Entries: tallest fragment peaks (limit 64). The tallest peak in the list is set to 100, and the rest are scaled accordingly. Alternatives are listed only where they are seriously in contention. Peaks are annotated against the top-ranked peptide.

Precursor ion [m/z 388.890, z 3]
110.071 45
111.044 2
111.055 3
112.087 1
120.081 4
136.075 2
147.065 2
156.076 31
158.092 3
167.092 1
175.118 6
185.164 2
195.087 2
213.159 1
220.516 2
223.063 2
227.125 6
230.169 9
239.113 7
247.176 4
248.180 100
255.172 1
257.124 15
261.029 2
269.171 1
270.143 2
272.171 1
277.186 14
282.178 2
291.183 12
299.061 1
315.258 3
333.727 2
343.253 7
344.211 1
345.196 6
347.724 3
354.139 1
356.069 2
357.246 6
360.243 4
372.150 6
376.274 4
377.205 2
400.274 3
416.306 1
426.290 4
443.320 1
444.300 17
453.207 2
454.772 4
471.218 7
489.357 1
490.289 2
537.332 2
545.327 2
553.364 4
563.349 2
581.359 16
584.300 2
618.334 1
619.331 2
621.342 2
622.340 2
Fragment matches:
| m/z | ion |
|---|---|
| 156.076 | y1 |
| 257.124 | y2 |
| 372.150 | y3 |
| 471.218 | y4 |
| 584.300 | y5 |
| 343.253 | b1 |
| 444.300 | b2 |
| 581.359 | b3 |
| 291.183 | b3 2+ |
| 347.724 | b4 2+ |
| 454.772 | b6 2+ |
| 239.113 | y2-H2O |
| 354.139 | y3-H2O |
| 453.207 | y4-H2O |
| 426.290 | b2-H2O |
| 563.349 | b3-H2O |
| 282.178 | b3-H2O 2+ |
| 315.258 | a1 |
| 416.306 | a2 |
| 553.364 | a3 |
| 185.164 | int(IV-CO) |
| 213.159 | int(IV) |
| 110.071 | imm(H) |
| 230.169 | cleaved tag |
First choice: [TMT6plex]-ITHIVDTH (firm)
Modifications: a TMT 6/10/11-plex tag on the N-terminus
Chemical formula: C49[13C]4H86N13[15N]O15
Theoretical neutral mass: 1163.6502 Da
Share of listed intensity explained: 50%
Cleavages seen: 7 of 7
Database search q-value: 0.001
Neutral mass: 1163.648 Da
Specificity: one end was not made by the enzyme
Residues the ladder does not order: none

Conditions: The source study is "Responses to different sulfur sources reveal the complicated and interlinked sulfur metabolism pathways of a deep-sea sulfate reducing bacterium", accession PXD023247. The sample analysed here came from Oceanidesulfovibrio marinus. Sample details: run type: fraction series; strain: CS1; material: cells. Cleavage enzyme: trypsin. How were the spectra acquired? On Q Exactive Plus, using HCD.